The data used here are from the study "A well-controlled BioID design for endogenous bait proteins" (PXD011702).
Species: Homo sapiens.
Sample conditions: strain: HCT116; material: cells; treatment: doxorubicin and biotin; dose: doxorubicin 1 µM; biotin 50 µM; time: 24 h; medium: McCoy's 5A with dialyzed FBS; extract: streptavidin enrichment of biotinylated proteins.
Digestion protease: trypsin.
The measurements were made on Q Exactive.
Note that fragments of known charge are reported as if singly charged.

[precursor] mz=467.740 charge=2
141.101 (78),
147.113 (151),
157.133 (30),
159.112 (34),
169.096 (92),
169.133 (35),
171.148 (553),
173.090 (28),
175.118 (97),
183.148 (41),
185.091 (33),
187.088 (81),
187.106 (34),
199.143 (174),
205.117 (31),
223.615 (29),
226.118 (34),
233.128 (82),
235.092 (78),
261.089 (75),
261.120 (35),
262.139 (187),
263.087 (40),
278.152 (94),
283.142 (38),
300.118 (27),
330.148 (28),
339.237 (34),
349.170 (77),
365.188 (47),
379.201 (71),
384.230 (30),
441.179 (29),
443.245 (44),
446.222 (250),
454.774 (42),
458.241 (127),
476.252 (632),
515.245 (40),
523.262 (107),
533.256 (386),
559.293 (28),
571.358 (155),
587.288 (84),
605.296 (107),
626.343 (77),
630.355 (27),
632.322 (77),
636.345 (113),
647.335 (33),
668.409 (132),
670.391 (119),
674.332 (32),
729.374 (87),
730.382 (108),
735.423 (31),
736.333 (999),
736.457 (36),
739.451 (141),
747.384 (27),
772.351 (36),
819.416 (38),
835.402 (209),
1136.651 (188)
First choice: VVMEPTMK - 0.99
Modifications: none
Elemental formula: C40H71N9O12S2
Share of listed intensity explained: 47%
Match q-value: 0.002
Measured neutral mass: 933.465 Da
Marked peaks:
141.101 (78) [n/a],
147.113 (151) [y_1],
157.133 (30) [n/a],
159.112 (34) [n/a],
169.096 (92) [n/a],
169.133 (35) [n/a],
171.148 (553) [a_2],
173.090 (28) [n/a],
175.118 (97) [n/a],
183.148 (41) [n/a],
185.091 (33) [n/a],
187.088 (81) [n/a],
187.106 (34) [n/a],
199.143 (174) [b_2],
205.117 (31) [n/a],
223.615 (29) [n/a],
226.118 (34) [n/a],
233.128 (82) [n/a],
235.092 (78) [n/a],
261.089 (75) [internal ME],
261.120 (35) [n/a],
262.139 (187) [n/a],
263.087 (40) [n/a],
278.152 (94) [y_2],
283.142 (38) [n/a],
300.118 (27) [n/a],
330.148 (28) [internal PTM],
339.237 (34) [n/a],
349.170 (77) [n/a],
365.188 (47) [n/a],
379.201 (71) [y_3],
384.230 (30) [n/a],
441.179 (29) [n/a],
443.245 (44) [n/a],
446.222 (250) [n/a],
454.774 (42) [n/a],
458.241 (127) [y_4-18],
476.252 (632) [y_4],
515.245 (40) [n/a],
523.262 (107) [n/a],
533.256 (386) [n/a],
559.293 (28) [n/a],
571.358 (155) [n/a],
587.288 (84) [y_5-18],
605.296 (107) [y_5],
626.343 (77) [n/a],
630.355 (27) [n/a],
632.322 (77) [n/a],
636.345 (113) [n/a],
647.335 (33) [n/a],
668.409 (132) [n/a],
670.391 (119) [n/a],
674.332 (32) [n/a],
729.374 (87) [n/a],
730.382 (108) [n/a],
735.423 (31) [n/a],
736.333 (999) [y_6],
736.457 (36) [n/a],
739.451 (141) [n/a],
747.384 (27) [n/a],
772.351 (36) [n/a],
819.416 (38) [n/a],
835.402 (209) [y_7],
1136.651 (188) [n/a]